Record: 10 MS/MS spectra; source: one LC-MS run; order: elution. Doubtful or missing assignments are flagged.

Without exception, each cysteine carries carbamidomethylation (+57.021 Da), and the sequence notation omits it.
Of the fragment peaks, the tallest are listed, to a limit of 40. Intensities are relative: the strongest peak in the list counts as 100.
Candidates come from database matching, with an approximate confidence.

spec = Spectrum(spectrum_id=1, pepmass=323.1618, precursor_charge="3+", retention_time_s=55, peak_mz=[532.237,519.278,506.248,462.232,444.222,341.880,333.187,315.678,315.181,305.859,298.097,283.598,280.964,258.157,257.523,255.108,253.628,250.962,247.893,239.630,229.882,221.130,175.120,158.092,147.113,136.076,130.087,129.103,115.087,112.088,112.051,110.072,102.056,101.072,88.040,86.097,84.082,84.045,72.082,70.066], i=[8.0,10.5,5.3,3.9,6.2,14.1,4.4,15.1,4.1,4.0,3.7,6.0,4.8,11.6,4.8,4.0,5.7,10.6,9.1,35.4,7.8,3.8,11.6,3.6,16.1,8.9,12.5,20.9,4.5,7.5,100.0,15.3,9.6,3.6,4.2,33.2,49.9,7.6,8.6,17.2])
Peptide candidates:
  DRPHEGTR, 65%
Matched peaks: [(70.066, "immonium P"), (84.045, "immonium E-H2O"), (88.040, "a1"), (102.056, "immonium E"), (110.072, "immonium H"), (112.088, "immonium R-NH3"), (158.092, "y1-NH3"), (175.120, "y1"), (253.628, "b4(2+)"), (255.108, "b2-NH3"), (258.157, "y2-H2O"), (315.181, "y3-H2O"), (333.187, "y3"), (444.222, "y4-H2O"), (462.232, "y4"), (506.248, "b4")]

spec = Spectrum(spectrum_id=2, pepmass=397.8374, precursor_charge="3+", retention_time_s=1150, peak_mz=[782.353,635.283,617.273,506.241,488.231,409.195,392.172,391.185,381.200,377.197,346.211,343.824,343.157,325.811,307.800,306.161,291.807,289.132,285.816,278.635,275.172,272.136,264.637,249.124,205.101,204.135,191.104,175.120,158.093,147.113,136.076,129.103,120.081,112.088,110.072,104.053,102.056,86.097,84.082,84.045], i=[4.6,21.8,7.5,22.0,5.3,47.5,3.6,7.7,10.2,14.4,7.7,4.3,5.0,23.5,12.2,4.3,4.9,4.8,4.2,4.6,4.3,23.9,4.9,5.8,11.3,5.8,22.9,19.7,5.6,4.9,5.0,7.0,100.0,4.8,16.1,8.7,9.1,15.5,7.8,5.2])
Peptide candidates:
  ANHEEVLAAGK and an iron(III) ion in place of three protons (+52.911 Da), position not fixed by the fragments, 40%
Matched peaks: [(84.045, "immonium E-H2O"), (84.082, "immonium K-NH3"), (86.097, "immonium L/I"), (102.056, "immonium E"), (110.072, "immonium H"), (129.103, "y1-H2O"), (147.113, "y1"), (158.093, "a2"), (204.135, "y2"), (275.172, "y3"), (346.211, "y4")]

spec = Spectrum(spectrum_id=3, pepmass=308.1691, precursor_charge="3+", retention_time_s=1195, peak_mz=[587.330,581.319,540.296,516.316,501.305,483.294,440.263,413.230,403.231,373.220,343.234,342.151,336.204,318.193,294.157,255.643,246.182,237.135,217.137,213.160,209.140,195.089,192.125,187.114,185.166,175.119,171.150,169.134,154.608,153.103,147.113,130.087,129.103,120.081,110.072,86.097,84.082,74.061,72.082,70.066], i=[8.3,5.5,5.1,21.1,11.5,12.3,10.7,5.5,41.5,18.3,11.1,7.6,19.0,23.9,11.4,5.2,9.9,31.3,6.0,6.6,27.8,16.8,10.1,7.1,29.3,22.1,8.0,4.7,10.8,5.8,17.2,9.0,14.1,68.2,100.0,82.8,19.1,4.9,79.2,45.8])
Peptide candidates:
  PMLAHPTR, 75%
Matched peaks: [(70.066, "immonium P"), (74.061, "immonium T"), (86.097, "immonium L/I"), (110.072, "immonium H"), (175.119, "y1"), (187.114, "y3(2+)"), (255.643, "y4(2+)"), (373.220, "y3"), (581.319, "y5")]

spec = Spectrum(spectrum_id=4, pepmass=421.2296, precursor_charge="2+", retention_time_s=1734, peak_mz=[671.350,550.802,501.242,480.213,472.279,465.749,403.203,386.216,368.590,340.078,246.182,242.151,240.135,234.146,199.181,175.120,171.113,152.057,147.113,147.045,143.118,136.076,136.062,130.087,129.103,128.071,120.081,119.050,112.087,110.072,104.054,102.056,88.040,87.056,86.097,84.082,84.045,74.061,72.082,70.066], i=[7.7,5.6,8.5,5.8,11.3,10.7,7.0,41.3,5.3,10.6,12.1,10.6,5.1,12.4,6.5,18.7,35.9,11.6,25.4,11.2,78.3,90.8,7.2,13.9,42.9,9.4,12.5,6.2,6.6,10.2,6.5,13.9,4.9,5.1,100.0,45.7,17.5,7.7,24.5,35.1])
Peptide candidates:
  GLAVDPNR, 95%
Matched peaks: [(70.066, "immonium P"), (72.082, "immonium V"), (86.097, "immonium L/I"), (87.056, "immonium N"), (88.040, "immonium D"), (112.087, "immonium R-NH3"), (143.118, "a2"), (171.113, "b2"), (175.120, "y1"), (242.151, "b3"), (386.216, "y3"), (501.242, "y4"), (671.350, "y6")]

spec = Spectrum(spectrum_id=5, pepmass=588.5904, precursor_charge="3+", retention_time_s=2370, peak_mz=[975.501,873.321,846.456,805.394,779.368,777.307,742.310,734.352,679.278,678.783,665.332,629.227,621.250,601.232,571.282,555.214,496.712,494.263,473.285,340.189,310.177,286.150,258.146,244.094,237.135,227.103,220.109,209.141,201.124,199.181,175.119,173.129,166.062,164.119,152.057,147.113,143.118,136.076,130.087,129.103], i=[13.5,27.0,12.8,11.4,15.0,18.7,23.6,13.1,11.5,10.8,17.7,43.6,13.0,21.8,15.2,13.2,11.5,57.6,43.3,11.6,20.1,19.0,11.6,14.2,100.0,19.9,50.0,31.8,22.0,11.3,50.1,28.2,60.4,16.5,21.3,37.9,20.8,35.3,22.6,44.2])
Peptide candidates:
  VHPEIINENGNPSYK with an iron(III) ion in place of three protons (+52.911 Da); the site is not settled, 90%
Matched peaks: [(129.103, "y1-H2O"), (130.087, "y1-NH3"), (136.076, "immonium Y"), (147.113, "y1"), (209.141, "a2"), (237.135, "b2"), (310.177, "y2"), (494.263, "y4"), (601.232, "a5"), (629.227, "b5"), (665.332, "y6"), (742.310, "b6"), (779.368, "y7")]

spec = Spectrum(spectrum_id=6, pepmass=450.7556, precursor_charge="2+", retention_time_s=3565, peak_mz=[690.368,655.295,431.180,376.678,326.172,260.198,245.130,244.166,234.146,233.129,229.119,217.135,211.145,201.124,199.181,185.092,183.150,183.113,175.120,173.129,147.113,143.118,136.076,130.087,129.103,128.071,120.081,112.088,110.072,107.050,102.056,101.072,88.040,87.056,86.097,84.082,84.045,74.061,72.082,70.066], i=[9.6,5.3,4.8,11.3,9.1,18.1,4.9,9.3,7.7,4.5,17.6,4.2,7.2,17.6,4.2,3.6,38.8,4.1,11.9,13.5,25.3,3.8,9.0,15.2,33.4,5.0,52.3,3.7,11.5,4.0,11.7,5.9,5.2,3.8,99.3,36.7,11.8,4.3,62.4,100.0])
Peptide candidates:
  PIDLSDLK, 30%
Matched peaks: [(70.066, "immonium P"), (84.082, "immonium K-NH3"), (86.097, "immonium L/I"), (88.040, "immonium D"), (129.103, "y1-H2O"), (130.087, "y1-NH3"), (147.113, "y1"), (173.129, "internal-LS-CO"), (183.113, "internal-LS-H2O"), (183.150, "a2"), (201.124, "internal-LS"), (211.145, "b2"), (229.119, "internal-ID"), (260.198, "y2"), (326.172, "b3"), (431.180, "internal-DLSD"), (690.368, "y6")]

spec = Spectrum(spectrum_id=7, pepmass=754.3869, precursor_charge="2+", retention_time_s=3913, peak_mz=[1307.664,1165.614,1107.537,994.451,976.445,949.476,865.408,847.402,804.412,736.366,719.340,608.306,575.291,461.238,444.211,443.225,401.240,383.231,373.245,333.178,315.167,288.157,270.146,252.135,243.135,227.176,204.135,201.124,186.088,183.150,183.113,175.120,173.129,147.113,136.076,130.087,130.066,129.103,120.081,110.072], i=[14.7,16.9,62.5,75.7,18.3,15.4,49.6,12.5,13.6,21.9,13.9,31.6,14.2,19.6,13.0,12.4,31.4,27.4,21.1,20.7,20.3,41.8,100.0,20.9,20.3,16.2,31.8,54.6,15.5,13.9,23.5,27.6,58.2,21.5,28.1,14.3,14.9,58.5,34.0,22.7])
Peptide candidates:
  ISSLLEEQFQQ(deam)GK, 98%
Matched peaks: [(120.081, "immonium F"), (129.103, "y1-H2O"), (130.087, "y1-NH3"), (147.113, "y1"), (173.129, "a2"), (183.113, "b2-H2O"), (201.124, "b2"), (204.135, "y2"), (227.176, "internal-LL"), (243.135, "internal-LE"), (270.146, "b3-H2O"), (288.157, "b3"), (315.167, "y3-H2O"), (333.178, "y3"), (373.245, "a4"), (383.231, "b4-H2O"), (401.240, "b4"), (443.225, "y4-H2O"), (444.211, "y4-NH3"), (461.238, "y4"), (608.306, "y5"), (719.340, "y6-NH3"), (736.366, "y6"), (847.402, "y7-H2O"), (865.408, "y7"), (976.445, "y8-H2O"), (994.451, "y8"), (1107.537, "y9"), (1307.664, "y11")]

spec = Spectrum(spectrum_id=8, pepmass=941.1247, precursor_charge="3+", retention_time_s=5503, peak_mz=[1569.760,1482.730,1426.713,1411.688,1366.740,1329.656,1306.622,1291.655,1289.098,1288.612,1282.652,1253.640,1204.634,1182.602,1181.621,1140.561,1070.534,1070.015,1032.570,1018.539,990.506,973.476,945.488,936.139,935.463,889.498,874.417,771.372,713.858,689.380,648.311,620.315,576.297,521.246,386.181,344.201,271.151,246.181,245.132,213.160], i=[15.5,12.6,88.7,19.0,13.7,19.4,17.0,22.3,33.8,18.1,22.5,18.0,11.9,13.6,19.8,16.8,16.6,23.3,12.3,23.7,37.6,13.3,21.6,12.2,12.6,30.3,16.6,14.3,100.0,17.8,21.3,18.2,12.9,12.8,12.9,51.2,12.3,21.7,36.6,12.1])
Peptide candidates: no peptide assigned

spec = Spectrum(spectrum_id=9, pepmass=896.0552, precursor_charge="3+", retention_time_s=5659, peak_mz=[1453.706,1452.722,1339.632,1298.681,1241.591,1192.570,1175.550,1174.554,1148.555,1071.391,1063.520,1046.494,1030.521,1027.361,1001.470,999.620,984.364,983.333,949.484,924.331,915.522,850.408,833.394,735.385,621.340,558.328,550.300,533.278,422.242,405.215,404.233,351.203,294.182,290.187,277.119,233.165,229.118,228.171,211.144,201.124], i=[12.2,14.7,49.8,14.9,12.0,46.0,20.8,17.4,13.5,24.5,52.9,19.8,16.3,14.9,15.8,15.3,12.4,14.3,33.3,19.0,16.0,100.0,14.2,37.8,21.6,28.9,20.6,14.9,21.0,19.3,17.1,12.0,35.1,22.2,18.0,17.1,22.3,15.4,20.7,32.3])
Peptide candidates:
  LPSTGEGTQFYLFENVDNAQQFK with an iron(III) ion in place of three protons (+52.911 Da) (unlocalised), 90%
Matched peaks: [(211.144, "b2"), (277.119, "internal-FE"), (294.182, "y2"), (404.233, "y3-H2O"), (405.215, "y3-NH3"), (422.242, "y3"), (533.278, "y4-NH3"), (550.300, "y4"), (621.340, "y5"), (735.385, "y6"), (833.394, "y7-NH3"), (850.408, "y7"), (924.331, "b9"), (949.484, "y8"), (1046.494, "y9-NH3"), (1063.520, "y9"), (1071.391, "b10"), (1174.554, "y10-H2O"), (1175.550, "y10-NH3"), (1192.570, "y10"), (1339.632, "y11"), (1452.722, "y12")]

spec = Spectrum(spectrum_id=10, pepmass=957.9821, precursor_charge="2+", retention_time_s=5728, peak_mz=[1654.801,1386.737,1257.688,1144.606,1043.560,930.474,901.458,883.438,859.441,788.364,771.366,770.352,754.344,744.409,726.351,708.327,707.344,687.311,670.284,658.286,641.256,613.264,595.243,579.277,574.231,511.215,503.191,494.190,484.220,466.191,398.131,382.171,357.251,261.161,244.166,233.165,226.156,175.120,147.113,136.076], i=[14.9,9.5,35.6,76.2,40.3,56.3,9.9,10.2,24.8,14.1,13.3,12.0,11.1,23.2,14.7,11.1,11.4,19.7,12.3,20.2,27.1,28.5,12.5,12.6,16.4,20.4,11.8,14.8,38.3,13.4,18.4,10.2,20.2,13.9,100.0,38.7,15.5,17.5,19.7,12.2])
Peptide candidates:
  FLD(-h2o)GNELTLADCNLLPK, 85%
Matched peaks: [(147.113, "y1"), (226.156, "y2-H2O"), (233.165, "a2"), (244.166, "y2"), (261.161, "b2"), (357.251, "y3"), (382.171, "internal-LD(-h2o)GN"), (398.131, "internal-D(-h2o)GNE"), (503.191, "internal-DCNL"), (641.256, "b6-NH3"), (658.286, "b6"), (744.409, "y6"), (754.344, "b7-NH3"), (771.366, "b7"), (859.441, "y7"), (930.474, "y8"), (1043.560, "y9"), (1144.606, "y10"), (1257.688, "y11"), (1386.737, "y12")]

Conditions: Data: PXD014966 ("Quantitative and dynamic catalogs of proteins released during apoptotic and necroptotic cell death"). The sample was prepared from Homo sapiens. Experimental condition: time: 3 h; method: label-free. The protease used was trypsin. Fragmentation: HCD.